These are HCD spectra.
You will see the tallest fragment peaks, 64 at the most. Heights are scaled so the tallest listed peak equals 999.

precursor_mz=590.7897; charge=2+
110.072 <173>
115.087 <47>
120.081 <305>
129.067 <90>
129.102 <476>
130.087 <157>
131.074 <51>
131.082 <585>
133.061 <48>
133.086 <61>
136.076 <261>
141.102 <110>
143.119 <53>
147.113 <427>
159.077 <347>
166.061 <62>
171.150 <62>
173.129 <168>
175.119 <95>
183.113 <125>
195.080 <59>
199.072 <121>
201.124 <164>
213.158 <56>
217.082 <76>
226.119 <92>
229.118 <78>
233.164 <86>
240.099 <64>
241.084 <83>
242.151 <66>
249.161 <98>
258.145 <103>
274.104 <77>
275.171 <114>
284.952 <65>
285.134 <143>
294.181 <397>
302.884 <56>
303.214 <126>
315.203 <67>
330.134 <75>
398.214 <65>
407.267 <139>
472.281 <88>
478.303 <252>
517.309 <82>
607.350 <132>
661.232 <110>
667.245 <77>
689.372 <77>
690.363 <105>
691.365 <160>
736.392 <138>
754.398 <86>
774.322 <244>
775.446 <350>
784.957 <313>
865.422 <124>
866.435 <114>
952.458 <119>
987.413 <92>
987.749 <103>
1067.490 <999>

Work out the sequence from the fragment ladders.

The 2+ precursor at m/z 590.7897 corresponds to a neutral mass of 1179.565 Da.

Starting from water plus a proton (19.018), the y series reads from the C-terminus:
y1 147.113: +128.095 = K
y2 294.181: +147.068 = F
y3 407.267: +113.086 = L/I
y4 478.303: +71.036 = A
y5 607.350: +129.047 = E
y6 736.392: +129.042 = E
y7 865.422: +129.030 = E
y8 952.458: +87.036 = S
y9 1067.490: +115.032 = a gap consistent with D
From: last y ion; to: whole peptide (MH+); difference: 113.08 = L/I

b ladder, starting at 1.007 for a proton, read from the N-terminus:
b2 229.118: +228.111 = a gap consistent with D + L/I, or E + V, or M + P
b 774.322: +545.204 = a gap, not read here
Last b ion to MH+ minus water: 388.24 = a gap, not read here

Reading, N- to C-terminus: L<gap 115.032>SEEEALFK (unresolved stretches are given as masses). Each L may be isoleucine.

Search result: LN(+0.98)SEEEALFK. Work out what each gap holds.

N(+0.98) accounts for the 115.032 gap (calc. 115.027).
Calculated mass 1179.566 Da; observed 1179.565 Da.

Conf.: 0.99
Peaks accounted for: 1067.490 y9, 129.102 y1-H2O, 147.113 y1, 294.181 y2, 120.081 imm(F), 478.303 y4, 774.322 b7, 201.124 a2, 130.087 y1-NH3, 407.267 y3, 736.392 y6, 607.350 y5, 865.422 y7, 952.458 y8, 229.118 b2